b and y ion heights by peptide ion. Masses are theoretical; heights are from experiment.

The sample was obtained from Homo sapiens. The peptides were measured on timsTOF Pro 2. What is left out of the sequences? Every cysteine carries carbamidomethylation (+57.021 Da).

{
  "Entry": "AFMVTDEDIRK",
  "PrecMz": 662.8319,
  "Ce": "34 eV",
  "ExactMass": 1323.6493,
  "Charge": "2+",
  "peaks": {"219.113": [33, "b2"], "350.153": [54, "b3"], "416.298": [28, "y3"], "449.222": [86, "b4"], "531.325": [32, "y4"], "660.367": [67, "y5"], "775.394": [33, "y6"], "794.339": [38, "b7"], "876.442": [100, "y7"], "909.366": [35, "b8"], "975.511": [27, "y8"], "1106.551": [31, "y9"]}
}

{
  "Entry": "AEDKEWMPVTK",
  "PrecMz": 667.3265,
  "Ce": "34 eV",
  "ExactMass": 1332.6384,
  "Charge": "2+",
  "peaks": {"248.160": [22, "y2"], "316.114": [21, "b3"], "347.229": [18, "y3"], "444.209": [30, "b4"], "444.282": [100, "y4"], "573.251": [48, "b5"], "575.322": [33, "y5"], "759.331": [71, "b6"], "761.401": [50, "y6"], "890.371": [68, "b7"], "890.444": [71, "y7"], "987.424": [17, "b8"], "1018.539": [34, "y8"], "1086.492": [25, "b9"], "1133.566": [14, "y9"], "1187.540": [17, "b10"]}
}

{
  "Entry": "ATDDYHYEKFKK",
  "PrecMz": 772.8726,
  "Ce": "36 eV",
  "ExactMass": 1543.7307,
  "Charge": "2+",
  "peaks": {"403.146": [86, "b4"], "566.209": [78, "b5"], "703.268": [56, "b6"], "842.477": [73, "y6"], "866.332": [19, "b7"], "979.536": [63, "y7"], "995.374": [100, "b8"], "1123.469": [59, "b9"], "1257.626": [43, "y9"]}
}

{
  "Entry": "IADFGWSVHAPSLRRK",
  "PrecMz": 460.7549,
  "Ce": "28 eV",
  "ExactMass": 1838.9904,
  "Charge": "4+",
  "peaks": {"300.155": [6, "b3"], "414.264": [7, "y7++"], "447.224": [18, "b4"], "482.794": [19, "y8++"], "507.246": [6, "b9++"], "532.328": [26, "y9++"], "575.844": [100, "y10++"], "659.431": [16, "y5"], "668.883": [15, "y11++"], "697.394": [30, "y12++"], "756.484": [9, "y6"], "770.928": [20, "y13++"], "777.357": [4, "b7"], "827.521": [15, "y7"], "828.442": [18, "y14++"], "964.580": [18, "y8"]}
}

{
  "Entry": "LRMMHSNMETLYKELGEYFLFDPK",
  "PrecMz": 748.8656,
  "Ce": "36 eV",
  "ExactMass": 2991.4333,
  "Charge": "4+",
  "peaks": {"244.166": [32, "y2"], "335.170": [54, "b5++"], "359.193": [43, "y3"], "435.707": [45, "b7++"], "501.228": [48, "b8++"], "506.261": [32, "y4"], "532.273": [29, "b4"], "558.274": [21, "y9++"], "565.749": [100, "b9++"], "616.273": [27, "b10++"], "619.345": [33, "y5"], "669.332": [16, "b5"], "672.815": [18, "b11++"], "679.337": [30, "y11++"], "743.385": [31, "y12++"], "754.346": [35, "b12++"], "766.413": [42, "y6"], "818.394": [26, "b13++"], "870.407": [39, "b7"], "881.459": [24, "y14++"], "882.915": [2, "b14++"], "929.477": [19, "y7"], "931.982": [22, "y15++"], "939.457": [37, "b15++"], "996.504": [25, "y16++"], "1001.448": [26, "b8"], "1032.489": [24, "b17++"], "1058.519": [9, "y8"], "1114.021": [27, "b18++"], "1115.541": [20, "y9"], "1119.045": [27, "y18++"], "1130.490": [7, "b9"], "1187.555": [32, "b19++"], "1228.625": [7, "y10"], "1231.091": [15, "y20++"], "1357.667": [19, "y11"], "1507.685": [14, "b12"]}
}

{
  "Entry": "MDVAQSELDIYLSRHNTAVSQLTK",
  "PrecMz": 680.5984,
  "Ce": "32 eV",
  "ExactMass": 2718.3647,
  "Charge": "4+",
  "peaks": {"346.143": [61, "b3"], "417.180": [79, "b4"], "545.239": [76, "b5"], "627.849": [71, "y11++"], "671.365": [66, "y12++"], "675.404": [100, "y6"], "727.907": [96, "y13++"], "746.441": [22, "y7"], "761.313": [47, "b7"], "809.439": [63, "y14++"], "847.488": [57, "y8"], "865.981": [55, "y15++"], "923.495": [77, "y16++"], "961.531": [46, "y9"], "980.037": [62, "y17++"], "989.424": [57, "b9"], "1044.558": [52, "y18++"], "1088.074": [62, "y19++"], "1102.509": [79, "b10"], "1152.103": [60, "y20++"], "1187.622": [30, "y21++"], "1454.807": [6, "y13"]}
}

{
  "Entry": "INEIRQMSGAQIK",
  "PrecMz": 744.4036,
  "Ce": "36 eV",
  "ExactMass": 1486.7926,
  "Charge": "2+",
  "peaks": {"357.177": [63, "b3"], "388.255": [65, "y3"], "459.293": [72, "y4"], "516.314": [60, "y5"], "603.346": [43, "y6"], "626.362": [40, "b5"], "734.387": [42, "y7"], "754.421": [29, "b6"], "862.445": [46, "y8"], "885.461": [8, "b7"], "972.493": [23, "b8"], "1029.515": [24, "b9"], "1100.552": [100, "b10"], "1131.630": [52, "y10"], "1228.610": [44, "b11"], "1260.673": [60, "y11"], "1341.694": [63, "b12"]}
}

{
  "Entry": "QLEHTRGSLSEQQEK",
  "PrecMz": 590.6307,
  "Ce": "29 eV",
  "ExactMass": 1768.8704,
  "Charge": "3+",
  "peaks": {"404.214": [53, "y3"], "431.219": [4, "y7++"], "503.246": [16, "y9++"], "532.273": [22, "y4"], "555.289": [62, "b10++"], "581.297": [58, "y10++"], "631.820": [66, "y11++"], "700.350": [100, "y12++"], "748.347": [35, "y6"], "764.871": [55, "y13++"], "812.390": [45, "b14++"], "821.413": [65, "y14++"], "861.431": [27, "y7"], "1238.612": [16, "b11"], "1366.671": [17, "b12"]}
}

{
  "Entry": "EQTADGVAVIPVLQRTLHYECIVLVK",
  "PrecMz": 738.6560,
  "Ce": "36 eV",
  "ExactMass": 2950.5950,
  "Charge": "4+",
  "peaks": {"246.181": [21, "y2"], "258.108": [25, "b2"], "359.156": [38, "b3"], "359.265": [21, "y3"], "430.193": [24, "b4"], "512.281": [35, "y8++"], "545.220": [44, "b5"], "580.810": [29, "y9++"], "602.242": [20, "b6"], "637.352": [16, "y10++"], "687.876": [25, "y11++"], "701.310": [33, "b7"], "731.448": [38, "y6"], "765.927": [24, "y12++"], "772.347": [21, "b8"], "789.436": [28, "b15++"], "829.956": [36, "y13++"], "860.491": [25, "y7"], "871.416": [25, "b9"], "886.498": [19, "y14++"], "936.032": [44, "y15++"], "984.500": [18, "b10"], "984.559": [100, "y16++"], "1023.554": [24, "y8"], "1041.101": [93, "y17++"], "1046.563": [17, "b19++"], "1081.552": [12, "b11"], "1090.635": [19, "y18++"], "1126.153": [35, "y19++"], "1175.688": [16, "y20++"], "1204.198": [24, "y21++"], "1261.712": [8, "y22++"], "1273.697": [21, "y10"]}
}

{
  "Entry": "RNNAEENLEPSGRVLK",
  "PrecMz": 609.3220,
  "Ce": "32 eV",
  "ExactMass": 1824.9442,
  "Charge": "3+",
  "peaks": {"414.683": [98, "b7++"], "456.231": [42, "b4"], "471.225": [60, "b8++"], "584.273": [47, "b10++"], "585.274": [53, "b5"], "714.317": [27, "b6"], "734.350": [56, "b13++"], "756.473": [100, "y7"], "828.359": [39, "b7"], "885.515": [60, "y8"], "941.444": [66, "b8"], "1070.486": [38, "b9"]}
}

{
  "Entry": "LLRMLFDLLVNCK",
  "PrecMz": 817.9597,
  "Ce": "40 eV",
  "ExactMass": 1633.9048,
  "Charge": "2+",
  "peaks": {"227.175": [59, "b2"], "307.143": [50, "y2"], "421.186": [100, "y3"], "520.255": [63, "y4"], "746.423": [37, "y6"], "889.496": [41, "b7"], "1002.581": [53, "b8"], "1008.518": [37, "y8"], "1214.733": [41, "b10"]}
}

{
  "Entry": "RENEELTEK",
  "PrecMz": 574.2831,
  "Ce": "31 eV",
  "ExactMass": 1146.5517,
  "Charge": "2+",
  "peaks": {"276.155": [45, "y2"], "377.203": [25, "y3"], "490.287": [71, "y4"], "619.330": [39, "y5"], "658.279": [40, "b5"], "748.372": [42, "y6"], "771.363": [100, "b6"], "862.415": [29, "y7"], "872.411": [60, "b7"], "1001.453": [65, "b8"]}
}

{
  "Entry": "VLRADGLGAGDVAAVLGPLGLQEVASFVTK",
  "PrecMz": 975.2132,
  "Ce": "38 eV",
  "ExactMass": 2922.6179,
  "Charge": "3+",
  "peaks": {"347.229": [71, "y3"], "555.325": [34, "b5"], "562.807": [100, "b12++"], "581.329": [55, "y5"], "612.346": [57, "b6"], "633.844": [57, "b14++"], "683.378": [62, "b15++"], "723.404": [89, "y14++"], "739.920": [46, "b16++"], "768.431": [67, "b17++"], "779.946": [65, "y15++"], "1008.536": [31, "y9"], "1121.620": [40, "y10"], "1136.637": [36, "b24++"], "1178.642": [35, "y11"], "1195.643": [24, "b13"], "1266.680": [29, "b14"], "1388.778": [14, "y13"], "1445.800": [30, "y14"], "1478.833": [33, "b16"]}
}

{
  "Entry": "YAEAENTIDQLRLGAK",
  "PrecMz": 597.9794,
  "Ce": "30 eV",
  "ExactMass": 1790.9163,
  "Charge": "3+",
  "peaks": {"235.108": [53, "b2"], "329.224": [99, "y6++"], "364.150": [35, "b3"], "435.187": [42, "b4"], "450.767": [59, "y8++"], "507.309": [100, "y9++"], "544.357": [24, "y5"], "614.854": [59, "y11++"], "657.441": [28, "y6"], "678.273": [59, "b6"], "679.375": [39, "y12++"], "702.841": [47, "b12++"], "714.894": [66, "y13++"], "779.321": [45, "b7"], "779.415": [69, "y14++"], "785.499": [59, "y7"], "814.934": [55, "y15++"], "900.526": [42, "y8"], "1013.610": [35, "y9"], "1114.658": [29, "y10"]}
}